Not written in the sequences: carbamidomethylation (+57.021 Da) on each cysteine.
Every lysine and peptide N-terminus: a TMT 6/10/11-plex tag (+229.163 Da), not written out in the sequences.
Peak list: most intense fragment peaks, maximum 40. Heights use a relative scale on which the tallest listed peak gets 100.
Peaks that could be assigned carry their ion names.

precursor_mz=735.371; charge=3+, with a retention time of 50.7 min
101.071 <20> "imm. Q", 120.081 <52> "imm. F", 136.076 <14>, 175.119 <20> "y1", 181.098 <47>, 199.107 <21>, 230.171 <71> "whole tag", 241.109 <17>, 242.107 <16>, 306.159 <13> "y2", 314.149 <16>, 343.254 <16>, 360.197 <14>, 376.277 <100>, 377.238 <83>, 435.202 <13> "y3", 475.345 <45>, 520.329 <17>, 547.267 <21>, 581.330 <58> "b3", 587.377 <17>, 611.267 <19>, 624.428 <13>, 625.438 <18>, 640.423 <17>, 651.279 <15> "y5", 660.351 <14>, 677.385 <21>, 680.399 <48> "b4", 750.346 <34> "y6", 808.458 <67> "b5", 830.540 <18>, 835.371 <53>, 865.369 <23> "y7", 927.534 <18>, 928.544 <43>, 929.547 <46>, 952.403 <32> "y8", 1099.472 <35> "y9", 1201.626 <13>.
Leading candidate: GFFVQPTVFSN[Deamidated]VTDEMR, 0.98
Modifications: deamidation on N11; Elemental formula: C97[13C]4H151N22[15N]O30S; Share of listed intensity explained: 40%; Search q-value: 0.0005; Observed mass: 2203.091 Da

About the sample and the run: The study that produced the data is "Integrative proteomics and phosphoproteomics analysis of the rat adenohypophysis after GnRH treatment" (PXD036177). Material from Rattus norvegicus was analysed. Recorded for this sample: material: adenohypophysis; multiplexed conditions: negative control and GnRH (gonadorelin) treated. Digested with trypsin. Spectra were recorded on Q Exactive HF using HCD fragmentation.